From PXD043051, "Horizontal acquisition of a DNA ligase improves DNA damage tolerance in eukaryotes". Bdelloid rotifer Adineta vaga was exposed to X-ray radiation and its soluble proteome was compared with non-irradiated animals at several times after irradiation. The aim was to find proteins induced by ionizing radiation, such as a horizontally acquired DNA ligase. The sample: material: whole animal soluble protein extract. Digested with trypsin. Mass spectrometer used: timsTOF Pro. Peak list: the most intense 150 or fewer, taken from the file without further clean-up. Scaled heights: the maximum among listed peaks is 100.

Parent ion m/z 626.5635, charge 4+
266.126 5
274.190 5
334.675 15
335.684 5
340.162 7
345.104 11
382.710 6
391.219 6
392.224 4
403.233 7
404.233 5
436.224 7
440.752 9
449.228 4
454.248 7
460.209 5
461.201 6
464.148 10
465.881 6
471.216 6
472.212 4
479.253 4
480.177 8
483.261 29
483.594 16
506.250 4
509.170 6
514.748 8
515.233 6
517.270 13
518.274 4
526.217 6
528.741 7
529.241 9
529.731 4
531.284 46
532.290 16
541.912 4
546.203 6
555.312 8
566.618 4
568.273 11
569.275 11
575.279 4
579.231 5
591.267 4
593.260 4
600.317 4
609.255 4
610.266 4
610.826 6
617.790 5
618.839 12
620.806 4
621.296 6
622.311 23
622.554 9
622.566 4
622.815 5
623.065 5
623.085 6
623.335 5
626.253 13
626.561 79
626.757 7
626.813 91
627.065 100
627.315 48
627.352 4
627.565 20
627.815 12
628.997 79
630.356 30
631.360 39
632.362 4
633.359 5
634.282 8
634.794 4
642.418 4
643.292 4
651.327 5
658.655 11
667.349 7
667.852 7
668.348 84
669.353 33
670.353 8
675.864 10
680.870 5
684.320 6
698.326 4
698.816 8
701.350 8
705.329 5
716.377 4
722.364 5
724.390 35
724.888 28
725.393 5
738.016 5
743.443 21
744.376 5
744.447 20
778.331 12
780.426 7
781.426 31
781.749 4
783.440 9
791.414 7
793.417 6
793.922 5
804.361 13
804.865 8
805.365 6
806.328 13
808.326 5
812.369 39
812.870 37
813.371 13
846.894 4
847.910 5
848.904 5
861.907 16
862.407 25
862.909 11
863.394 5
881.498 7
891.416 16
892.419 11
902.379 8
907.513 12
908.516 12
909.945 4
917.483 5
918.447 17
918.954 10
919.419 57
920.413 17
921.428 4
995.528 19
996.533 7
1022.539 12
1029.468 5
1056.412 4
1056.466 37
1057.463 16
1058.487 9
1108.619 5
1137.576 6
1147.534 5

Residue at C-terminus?
R, arginine.

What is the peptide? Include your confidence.
1. C(+57.02)GGDRPYIHPNQLDVLHQEVR	0.99

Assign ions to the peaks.
274.190: y2
403.233: y3
531.284: y4
668.348: y5
334.675: y5²⁺
781.426: y6
391.219: y6²⁺
440.752: y7²⁺
995.528: y8
1108.619: y9
618.839: y10²⁺
675.864: y11²⁺
724.390: y12²⁺
483.261: y12³⁺
781.749: y20³⁺
546.203: b5
806.328: b7
919.419: b8
460.209: b8²⁺
1056.466: b9
528.741: b9²⁺
634.282: b11²⁺
698.326: b12²⁺
465.881: b12³⁺
812.369: b14²⁺
541.912: b14³⁺
861.907: b15²⁺
918.447: b16²⁺
651.327: y5-NH3
382.710: y6-NH3²⁺
667.349: y11-NH3²⁺
902.379: b8-NH3
909.945: b16-NH3²⁺
778.331: a7
891.416: a8
622.311: parent-NH3⁴⁺
626.561: parent⁴⁺
266.126: internal-HQ
340.162: internal-PNQ
568.273: internal-PNQLD
722.364: internal-PYIHPN
483.594: y12³⁺ 13C
529.241: b9²⁺ 13C
532.290: y4 13C
622.566: parent-NH3⁴⁺ 13C
622.815: parent-NH3⁴⁺ 13C2
623.065: parent-NH3⁴⁺ 13C3
626.813: parent⁴⁺ 13C
627.065: parent⁴⁺ 13C2
627.315: parent⁴⁺ 13C3
667.852: y11-NH3²⁺ 13C
669.353: y5 13C
670.353: y5 13C2
724.888: y12²⁺ 13C
725.393: y12²⁺ 13C2
812.870: b14²⁺ 13C
813.371: b14²⁺ 13C2
862.407: b15²⁺ 13C
862.909: b15²⁺ 13C2
892.419: a8 13C
918.954: b16²⁺ 13C
996.533: y8 13C
1057.463: b9 13C

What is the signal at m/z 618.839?
The annotation at m/z 618.839 is y10²⁺, which stands for the last 10 residues (QLDVLHQEVR), charge 2+.

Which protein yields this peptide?
GB1/RHD3-type G domain-containing protein (EDS130_LOCUS28818, A0A815B8K4, Adineta ricciae), residues 351 to 371 (other genes whose proteins hold it: 1).

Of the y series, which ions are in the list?
y2, y3, y4, y5, y6, y7, y8, y9, y10, y11, y12 and y20.

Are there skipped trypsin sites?
Missed sites: 0.